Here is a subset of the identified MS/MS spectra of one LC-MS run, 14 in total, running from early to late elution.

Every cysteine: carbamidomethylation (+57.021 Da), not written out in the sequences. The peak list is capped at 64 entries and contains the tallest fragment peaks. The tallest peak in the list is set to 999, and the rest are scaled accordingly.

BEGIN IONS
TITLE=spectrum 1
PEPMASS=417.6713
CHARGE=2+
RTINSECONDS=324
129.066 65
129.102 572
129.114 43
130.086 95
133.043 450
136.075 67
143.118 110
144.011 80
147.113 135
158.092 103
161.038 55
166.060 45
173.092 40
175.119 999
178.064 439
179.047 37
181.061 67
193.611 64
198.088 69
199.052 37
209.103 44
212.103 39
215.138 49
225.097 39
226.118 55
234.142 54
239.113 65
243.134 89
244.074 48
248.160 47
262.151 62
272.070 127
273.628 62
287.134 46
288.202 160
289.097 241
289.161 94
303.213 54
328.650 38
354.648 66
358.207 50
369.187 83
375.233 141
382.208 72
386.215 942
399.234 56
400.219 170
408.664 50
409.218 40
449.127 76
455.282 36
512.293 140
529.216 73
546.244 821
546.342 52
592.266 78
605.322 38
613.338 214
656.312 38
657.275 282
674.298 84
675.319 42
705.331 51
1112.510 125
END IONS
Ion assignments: y_1 +R 175.12; y_3 +GG 289.16; y_4 +P 386.22; y_4(2+) 193.61; y_5 +C 546.24; y_5(2+) 273.63; y_6 +Q 674.30; b_2 +CQ 289.10; b_3 +C 449.13; y_1-NH3 158.09; y_4-NH3 369.19; y_5-NH3 529.22; y_6-NH3 657.28; b_2-NH3 272.07; a_1 133.04; precursor-H2O(2+) 408.66; int(PGG) 212.10; imm R 129.11
Candidates, best first:
  CQCPGGR, firm
Formula: C30H51N13O11S2
Precursor error: +1.0 ppm
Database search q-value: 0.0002

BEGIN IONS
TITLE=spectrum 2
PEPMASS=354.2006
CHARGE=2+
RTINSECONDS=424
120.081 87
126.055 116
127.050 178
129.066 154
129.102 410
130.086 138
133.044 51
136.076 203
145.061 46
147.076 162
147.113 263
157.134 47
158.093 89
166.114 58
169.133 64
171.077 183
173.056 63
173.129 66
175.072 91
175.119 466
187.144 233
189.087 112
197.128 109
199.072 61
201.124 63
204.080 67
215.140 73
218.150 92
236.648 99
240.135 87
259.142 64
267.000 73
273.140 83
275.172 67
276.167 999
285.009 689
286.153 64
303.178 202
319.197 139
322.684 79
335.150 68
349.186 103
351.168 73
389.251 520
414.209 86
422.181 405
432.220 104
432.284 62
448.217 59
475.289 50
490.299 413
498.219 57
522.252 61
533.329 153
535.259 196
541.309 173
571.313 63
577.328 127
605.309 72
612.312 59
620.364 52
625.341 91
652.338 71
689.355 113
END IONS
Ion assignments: y_1 +K 147.11; y_2 +A 218.15; y_3 +T 319.20; y_4 +I 432.28; y_5 +T 533.33; y_6 +S 620.36; b_2 +SS 175.07; y_1-H2O 129.10; y_1-NH3 130.09; y_2-NH3 201.12; a_2 147.08
Candidates, best first:
  SSTITAK, good
Formula: C29H54N8O12
Precursor error: +0.7 ppm
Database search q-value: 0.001

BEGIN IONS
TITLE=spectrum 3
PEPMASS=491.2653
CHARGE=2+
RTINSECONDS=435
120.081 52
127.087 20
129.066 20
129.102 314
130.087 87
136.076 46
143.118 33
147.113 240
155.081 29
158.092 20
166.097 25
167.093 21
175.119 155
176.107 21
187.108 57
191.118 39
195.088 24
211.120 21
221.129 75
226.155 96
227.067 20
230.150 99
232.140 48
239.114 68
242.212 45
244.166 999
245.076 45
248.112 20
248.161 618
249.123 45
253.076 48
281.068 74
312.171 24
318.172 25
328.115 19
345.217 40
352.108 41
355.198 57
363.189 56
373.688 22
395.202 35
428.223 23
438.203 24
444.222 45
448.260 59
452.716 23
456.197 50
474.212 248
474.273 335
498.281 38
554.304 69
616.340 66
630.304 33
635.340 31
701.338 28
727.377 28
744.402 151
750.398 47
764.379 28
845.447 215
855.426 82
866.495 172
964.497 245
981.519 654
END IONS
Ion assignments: y_1 +R 175.12; y_2 +G 232.14; y_5 +PQP 554.30; y_8 +VGR 866.50; b_4 428.22; y_1-NH3 158.09; y_3-NH3 312.17; b_8-H2O(2+) 395.20; a_2 187.11; precursor 981.52
Candidates, best first:
  DVGRPQPGR, good
Formula: C40H68N16O13
Precursor error: +0.9 ppm
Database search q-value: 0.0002

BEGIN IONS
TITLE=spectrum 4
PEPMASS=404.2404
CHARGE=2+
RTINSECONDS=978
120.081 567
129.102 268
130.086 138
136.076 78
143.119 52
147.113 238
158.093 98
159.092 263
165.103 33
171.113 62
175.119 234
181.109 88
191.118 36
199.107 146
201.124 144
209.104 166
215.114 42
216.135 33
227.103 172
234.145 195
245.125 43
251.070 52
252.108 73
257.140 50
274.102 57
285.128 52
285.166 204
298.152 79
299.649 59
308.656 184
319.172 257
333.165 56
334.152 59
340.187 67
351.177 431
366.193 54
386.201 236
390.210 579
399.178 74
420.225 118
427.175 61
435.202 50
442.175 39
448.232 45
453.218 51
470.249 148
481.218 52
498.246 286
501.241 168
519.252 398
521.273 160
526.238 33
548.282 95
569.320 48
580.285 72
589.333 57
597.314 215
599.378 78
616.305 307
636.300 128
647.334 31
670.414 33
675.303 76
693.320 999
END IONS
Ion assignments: y_1 +K 147.11; y_5 599.38; y_6 +A 670.41; b_2 +HA 209.10; b_4 +PE 435.20; b_5 +L 548.28; y_1-H2O 129.10; y_1-NH3 130.09; a_2 181.11
Candidates, best first:
  HAPELLK, good
Formula: C37H62N10O10
Precursor error: +1.5 ppm
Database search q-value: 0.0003
Probably mixed in: VNHFVPEAGSR, 3+, precursor 404.88. Ions: y_1 175.12; y_3 319.17; b_3 351.18; y_4 390.21; b_4 498.25; y_5 519.25; b_5 597.31; y_6 616.31

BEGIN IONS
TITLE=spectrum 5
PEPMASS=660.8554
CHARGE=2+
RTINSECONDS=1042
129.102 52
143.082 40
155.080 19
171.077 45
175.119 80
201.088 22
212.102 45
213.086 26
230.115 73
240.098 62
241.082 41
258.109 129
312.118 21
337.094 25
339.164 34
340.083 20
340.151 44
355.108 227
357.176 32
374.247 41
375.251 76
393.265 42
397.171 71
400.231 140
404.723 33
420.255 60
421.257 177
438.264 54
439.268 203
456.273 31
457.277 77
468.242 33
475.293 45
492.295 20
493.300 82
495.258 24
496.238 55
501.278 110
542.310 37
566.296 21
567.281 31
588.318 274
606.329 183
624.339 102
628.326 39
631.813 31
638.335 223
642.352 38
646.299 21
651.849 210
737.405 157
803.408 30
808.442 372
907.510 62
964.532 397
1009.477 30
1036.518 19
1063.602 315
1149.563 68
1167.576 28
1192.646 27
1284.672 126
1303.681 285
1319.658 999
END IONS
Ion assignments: y_1 +R 175.12; y_3 +PQ 400.23; y_4 +T 501.28; y_5 +H 638.34; y_6 +V 737.41; y_7 +A 808.44; y_7(2+) 404.72; y_8 +V 907.51; y_9 +G 964.53; y_10 +V 1063.60; y_11 +E 1192.65; b_2 +QE 258.11; b_3 +V 357.18; y_11-NH3(2+) 588.32; b_2-H2O 240.10; b_2-NH3 241.08; b_3-H2O 339.16; b_3-NH3 340.15; b_4-NH3 397.17; b_5-H2O 495.26; b_5-NH3 496.24; b_6-H2O 566.30; b_6-NH3 567.28; b_8-NH3 803.41; a_2 230.12; precursor-H2O(2+) 651.85
Candidates, best first:
  QEVGVAVHTPQR, firm
Formula: C56H93N19O18
Precursor error: +1.2 ppm
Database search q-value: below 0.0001

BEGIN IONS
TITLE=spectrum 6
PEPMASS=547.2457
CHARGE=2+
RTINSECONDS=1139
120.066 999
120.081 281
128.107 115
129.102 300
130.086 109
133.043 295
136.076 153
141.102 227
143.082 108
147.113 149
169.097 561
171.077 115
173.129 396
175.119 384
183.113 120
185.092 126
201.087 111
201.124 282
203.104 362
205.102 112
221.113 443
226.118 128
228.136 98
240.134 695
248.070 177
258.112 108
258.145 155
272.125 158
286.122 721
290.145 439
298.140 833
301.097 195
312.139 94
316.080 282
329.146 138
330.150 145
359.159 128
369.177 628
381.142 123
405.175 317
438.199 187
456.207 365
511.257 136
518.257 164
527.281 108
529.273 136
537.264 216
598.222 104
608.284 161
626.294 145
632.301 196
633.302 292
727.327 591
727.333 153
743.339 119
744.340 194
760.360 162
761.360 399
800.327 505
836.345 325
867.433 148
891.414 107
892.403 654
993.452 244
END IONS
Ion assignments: y_1 +T 120.07; y_2 +T 221.11; y_3 +C 381.14; y_8 836.35; b_3 +GSL 258.15; y_2-H2O 203.10; b_3-H2O 240.13; b_6-H2O 537.26; imm C(cam) 133.04
Candidates, best first:
  GSLPAEASCTT, good
Formula: C43H72N12O19S
Precursor error: +1.0 ppm
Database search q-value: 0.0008

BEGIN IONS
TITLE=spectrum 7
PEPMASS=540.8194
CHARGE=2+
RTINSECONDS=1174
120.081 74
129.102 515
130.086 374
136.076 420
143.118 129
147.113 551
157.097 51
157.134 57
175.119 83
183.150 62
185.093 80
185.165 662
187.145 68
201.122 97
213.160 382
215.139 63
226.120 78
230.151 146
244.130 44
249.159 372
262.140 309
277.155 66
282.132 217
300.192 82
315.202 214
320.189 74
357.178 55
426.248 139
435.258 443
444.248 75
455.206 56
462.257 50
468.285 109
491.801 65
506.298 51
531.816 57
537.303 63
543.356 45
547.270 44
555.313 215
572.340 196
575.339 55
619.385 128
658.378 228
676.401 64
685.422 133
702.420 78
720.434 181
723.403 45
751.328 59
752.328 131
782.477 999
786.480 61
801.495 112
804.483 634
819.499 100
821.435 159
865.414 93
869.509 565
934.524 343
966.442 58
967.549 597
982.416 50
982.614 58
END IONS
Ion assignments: y_1 +K 147.11; y_4 +SEV 462.26; y_5 +L 575.34; y_7 +KT 804.48; y_8 +Y 967.55; b_2 +LY 277.16; b_4 +KT 506.30; b_5 +L 619.39; b_8 +SEV 934.52; y_1-H2O 129.10; y_1-NH3 130.09; y_4-H2O 444.25; y_6-H2O 658.38; y_7-H2O 786.48; a_2 249.16; precursor-H2O(2+) 531.82; imm Y 136.08
Candidates, best first:
  LYKTLSEVK, firm
Formula: C50H85N11O15
Precursor error: +1.5 ppm
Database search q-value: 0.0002

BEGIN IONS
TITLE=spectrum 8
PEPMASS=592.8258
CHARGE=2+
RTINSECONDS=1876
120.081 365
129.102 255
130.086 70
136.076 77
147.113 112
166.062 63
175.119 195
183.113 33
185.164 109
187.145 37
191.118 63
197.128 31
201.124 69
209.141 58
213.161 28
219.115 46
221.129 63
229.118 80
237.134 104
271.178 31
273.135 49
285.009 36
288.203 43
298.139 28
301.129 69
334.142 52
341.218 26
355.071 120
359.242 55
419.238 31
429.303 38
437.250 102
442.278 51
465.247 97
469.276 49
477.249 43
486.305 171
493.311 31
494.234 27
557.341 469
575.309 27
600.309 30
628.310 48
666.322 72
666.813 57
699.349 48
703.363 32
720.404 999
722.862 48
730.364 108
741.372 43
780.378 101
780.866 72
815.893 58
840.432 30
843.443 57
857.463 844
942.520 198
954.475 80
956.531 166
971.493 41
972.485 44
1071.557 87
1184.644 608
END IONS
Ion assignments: y_1 +R 175.12; y_2 +I 288.20; y_4 +PT 486.31; y_5 +A 557.34; y_6 +Y 720.40; y_7 +H 857.46; y_8 +V 956.53; y_9 +D 1071.56; b_2 +LD 229.12; b_4 +VH 465.25; b_5 +Y 628.31; b_6 +A 699.35; y_2-NH3 271.18; y_4-NH3 469.28; y_7-NH3 840.43; a_2 201.12; a_4 437.25; precursor 1184.64; int(VH-CO) 209.14; int(VH) 237.13; int(HY-CO) 273.14; int(HY) 301.13; imm Y 136.08
Candidates, best first:
  LDVHYAPTIR, firm
Formula: C54H85N15O15
Precursor error: +1.8 ppm
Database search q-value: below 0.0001

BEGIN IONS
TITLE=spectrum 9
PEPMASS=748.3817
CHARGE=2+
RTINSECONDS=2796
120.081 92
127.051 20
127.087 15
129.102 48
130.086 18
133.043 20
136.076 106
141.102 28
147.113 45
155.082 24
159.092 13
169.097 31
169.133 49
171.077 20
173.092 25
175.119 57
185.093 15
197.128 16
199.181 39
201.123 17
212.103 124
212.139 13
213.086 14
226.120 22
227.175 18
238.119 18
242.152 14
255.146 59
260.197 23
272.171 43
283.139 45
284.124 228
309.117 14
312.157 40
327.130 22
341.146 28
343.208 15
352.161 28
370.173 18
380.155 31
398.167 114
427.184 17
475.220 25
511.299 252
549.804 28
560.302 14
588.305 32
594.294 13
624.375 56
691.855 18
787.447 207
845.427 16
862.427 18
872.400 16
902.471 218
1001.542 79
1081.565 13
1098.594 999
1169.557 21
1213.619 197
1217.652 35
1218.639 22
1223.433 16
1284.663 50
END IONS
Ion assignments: y_1 +R 175.12; y_2 +P 272.17; y_3 +A 343.21; y_5 +PA 511.30; y_7 +YL 787.45; y_8 +D 902.47; y_9 +V 1001.54; y_10 +P 1098.59; y_10(2+) 549.80; y_11 +D 1213.62; y_12 +A 1284.66; b_3 +GGP 212.10; b_4 +A 283.14; b_5 +D 398.17; b_7 +PV 594.29; y_2-NH3 255.15; y_10-NH3 1081.57; b_5-H2O 380.16; a_5 370.17; int(GP-CO) 127.09; int(PA-CO) 141.10; int(GP) 155.08; int(PA) 169.10; int(PV-CO) 169.13; int(DP-CO) 185.09; int(PV) 197.13; int(DP) 213.09; int(GPA) 226.12; int(PAD) 284.12; int(DPV) 312.16; int(GPAD) 341.15; int(DPVD) 427.18; int(PVDY) 475.22; int(PVDYL) 588.31; imm Y 136.08
Candidates, best first:
  GGPADPVDYLPAAPR, firm
Formula: C67H102N18O21
Precursor error: +1.4 ppm
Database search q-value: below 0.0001

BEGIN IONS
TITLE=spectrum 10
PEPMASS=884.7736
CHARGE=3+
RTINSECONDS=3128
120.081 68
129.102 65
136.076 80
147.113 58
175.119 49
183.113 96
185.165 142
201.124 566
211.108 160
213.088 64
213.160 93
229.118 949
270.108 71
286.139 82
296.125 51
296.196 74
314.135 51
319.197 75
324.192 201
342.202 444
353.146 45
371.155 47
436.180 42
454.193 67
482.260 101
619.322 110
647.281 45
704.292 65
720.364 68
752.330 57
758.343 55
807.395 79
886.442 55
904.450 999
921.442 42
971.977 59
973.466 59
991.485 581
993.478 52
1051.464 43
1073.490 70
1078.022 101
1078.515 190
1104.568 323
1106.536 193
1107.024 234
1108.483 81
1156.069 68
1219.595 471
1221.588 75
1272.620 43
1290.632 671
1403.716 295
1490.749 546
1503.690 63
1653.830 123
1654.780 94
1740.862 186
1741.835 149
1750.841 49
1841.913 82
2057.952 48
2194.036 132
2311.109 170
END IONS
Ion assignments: y_1 +K 147.11; y_3 +TA 319.20; y_4 +Y 482.26; y_5 +H 619.32; y_6 +T 720.36; y_7 +S 807.40; y_8 +P 904.45; y_9 +S 991.49; y_10 +L 1104.57; y_11 +D 1219.60; y_12 +A 1290.63; y_13 +L 1403.72; y_14 +S 1490.75; y_15 +Y 1653.83; y_16 +S 1740.86; y_17 +T 1841.91; y_17(2+) 921.44; y_18(2+) +T 971.98; y_19 +D 2057.95; y_20(2+) +P 1078.02; y_21(2+) +G 1106.54; y_22 +V 2311.11; y_22(2+) 1156.07; b_2 +EV 229.12; b_3 +I 342.20; y_1-H2O 129.10; y_8-H2O 886.44; y_9-H2O 973.47; y_12-H2O 1272.62; y_21-H2O 2194.04; b_2-H2O 211.11; b_3-H2O 324.19; a_2 201.12; int(VI-CO) 185.17; int(PD) 213.09; int(VI) 213.16; int(GPD) 270.11; int(PST) 286.14; int(PDT-H2O) 296.13; int(PDT) 314.14; int(GPDT) 371.16; imm Y 136.08; y_20(2+) M+1 1078.52
Candidates, best first:
  EVIVGPDTTSYSLADLSPSTHYTAK, firm
Formula: C117H182N28O42
Precursor error: +0.9 ppm
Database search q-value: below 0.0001

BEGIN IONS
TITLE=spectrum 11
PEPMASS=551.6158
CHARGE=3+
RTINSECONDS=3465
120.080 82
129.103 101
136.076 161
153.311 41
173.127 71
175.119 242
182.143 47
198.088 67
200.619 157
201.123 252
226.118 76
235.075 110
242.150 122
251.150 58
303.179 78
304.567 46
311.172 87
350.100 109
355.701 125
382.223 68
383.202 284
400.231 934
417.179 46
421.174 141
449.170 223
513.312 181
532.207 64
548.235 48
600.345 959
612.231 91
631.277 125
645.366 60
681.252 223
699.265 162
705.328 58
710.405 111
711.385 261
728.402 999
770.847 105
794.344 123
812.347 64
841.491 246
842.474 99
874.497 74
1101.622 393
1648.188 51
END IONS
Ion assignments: y_1 +R 175.12; y_2 +Q 303.18; y_3 +P 400.23; y_3(2+) 200.62; y_4 +I 513.31; y_5 +S 600.35; y_6 +Q 728.40; y_7 +L 841.49; b_2 +M[Oxidation]S 235.08; b_3 +D 350.10; b_4 +V 449.17; b_5 +Y 612.23; b_6 +S 699.27; b_7 +I 812.35; y_3-NH3 383.20; y_6-NH3 711.39; y_6-H2O(2+) 355.70; b_5-CH4SO 548.24; b_6-H2O 681.25; b_7-H2O 794.34; a_4 421.17; int(SI-CO) 173.13; int(SI) 201.12; int(PQ) 226.12; int(LQ) 242.15; imm Y 136.08
Candidates, best first:
  M[Oxidation]SDVYSILQSIPQR, firm
Formula: C71H117N19O24S
Precursor error: +1.0 ppm
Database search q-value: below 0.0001

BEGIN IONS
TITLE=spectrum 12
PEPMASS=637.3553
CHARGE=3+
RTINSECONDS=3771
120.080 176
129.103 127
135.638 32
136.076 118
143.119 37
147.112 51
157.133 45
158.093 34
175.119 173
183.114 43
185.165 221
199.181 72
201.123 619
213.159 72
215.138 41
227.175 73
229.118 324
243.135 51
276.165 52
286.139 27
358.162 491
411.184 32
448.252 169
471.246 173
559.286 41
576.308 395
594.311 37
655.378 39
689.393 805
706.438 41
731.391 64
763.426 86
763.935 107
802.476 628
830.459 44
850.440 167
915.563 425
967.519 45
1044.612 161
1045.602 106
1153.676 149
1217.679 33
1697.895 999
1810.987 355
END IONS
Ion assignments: y_1 +R 175.12; y_5 731.39; y_6 +V 830.46; y_9 +PLL 1153.68; y_12(2+) +SER 763.43; y_14 +GD 1697.90; y_15 +L 1810.99; b_2 +VL 213.16; b_9 967.52; y_1-NH3 158.09; a_2 185.17; int(LGD) 286.14
Candidates, best first:
  VLGDSERPLLVQELWR, firm
Formula: C86H140N24O25
Precursor error: +1.0 ppm
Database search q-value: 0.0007

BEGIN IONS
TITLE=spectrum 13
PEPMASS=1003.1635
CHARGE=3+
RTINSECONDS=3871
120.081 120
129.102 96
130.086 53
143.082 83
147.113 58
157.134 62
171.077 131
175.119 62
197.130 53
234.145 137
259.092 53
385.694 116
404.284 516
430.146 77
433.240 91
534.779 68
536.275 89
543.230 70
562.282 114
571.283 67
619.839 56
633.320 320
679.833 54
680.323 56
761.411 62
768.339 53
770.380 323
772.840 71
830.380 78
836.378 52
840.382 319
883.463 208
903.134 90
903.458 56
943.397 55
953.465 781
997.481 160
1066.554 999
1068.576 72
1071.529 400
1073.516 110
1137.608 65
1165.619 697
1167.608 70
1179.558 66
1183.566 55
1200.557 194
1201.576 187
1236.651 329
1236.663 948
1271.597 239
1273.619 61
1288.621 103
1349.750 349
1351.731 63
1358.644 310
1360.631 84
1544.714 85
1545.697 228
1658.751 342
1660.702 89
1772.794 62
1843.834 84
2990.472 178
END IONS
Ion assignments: y_1 +K 147.11; y_2 +S 234.15; y_4 +AQ 433.24; y_5 +E 562.28; y_6 +A 633.32; y_7 +H 770.38; y_7(2+) 385.69; y_8 +L 883.46; y_10 +GM 1071.53; y_10(2+) 536.28; y_11 +E 1200.56; y_12 +A 1271.60; y_13 +S 1358.64; y_13(2+) 679.83; y_15 +GE 1544.71; y_15(2+) 772.84; y_16 +N 1658.75; b_5 571.28; b_8 +PGD 840.38; b_9 +I 953.47; b_10 +I 1066.55; b_11 +V 1165.62; b_12 +A 1236.66; b_13 +I 1349.75; b_20(2+) 997.48; y_1-H2O 129.10; y_1-NH3 130.09; y_25-NH3(2+) 1288.62; b_23-NH3(2+) 1179.56
Candidates, best first:
  DADLRPGDIIVAINGESAEGMLHAEAQSK, firm
Formula: C126H207N37O46S
Precursor error: -1.0 ppm
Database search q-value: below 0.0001

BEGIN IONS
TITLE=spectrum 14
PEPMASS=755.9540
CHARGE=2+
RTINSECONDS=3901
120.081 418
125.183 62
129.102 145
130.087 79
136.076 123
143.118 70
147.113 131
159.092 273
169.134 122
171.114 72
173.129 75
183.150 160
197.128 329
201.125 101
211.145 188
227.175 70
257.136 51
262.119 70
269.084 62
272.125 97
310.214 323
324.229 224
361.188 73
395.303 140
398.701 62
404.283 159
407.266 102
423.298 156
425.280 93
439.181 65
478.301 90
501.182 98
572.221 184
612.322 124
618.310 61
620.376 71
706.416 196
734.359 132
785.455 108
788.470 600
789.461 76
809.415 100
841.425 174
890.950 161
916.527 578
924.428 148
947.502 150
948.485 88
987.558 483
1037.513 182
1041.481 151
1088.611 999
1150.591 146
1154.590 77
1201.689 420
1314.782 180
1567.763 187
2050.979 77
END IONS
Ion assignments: y_1 +K 147.11; y_6 620.38; y_8 +PA 788.47; y_10 +GA 916.53; y_11 +A 987.56; y_12 +T 1088.61; y_13 +L 1201.69; y_14 +L 1314.78; y_15(2+) +P 706.42; b_2 +VP 197.13; b_3 +L 310.21; b_4 +L 423.30; y_1-H2O 129.10; y_1-NH3 130.09; a_2 169.13; a_4 395.30; int(LG-CO) 143.12; int(LG) 171.11; int(PL-CO) 183.15; int(PL) 211.15; int(LL) 227.18; int(PLL) 324.23; int(PLLT) 425.28; imm F 120.08
Candidates, best first:
  VPLLTAGAPALGFGVK, firm
Formula: C72H119N17O18
Precursor error: +1.0 ppm
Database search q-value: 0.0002
Probably mixed in: GGFVLLDGETFEVK, 2+, precursor 755.89. Ions: b_3 262.12; b_4 361.19; y_8 924.43; y_9 1037.51

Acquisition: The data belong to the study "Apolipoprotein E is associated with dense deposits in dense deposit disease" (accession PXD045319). Sample origin: Homo sapiens. Conditions of this sample: material: laser-microdissected glomeruli (FFPE kidney biopsy). enzyme=trypsin.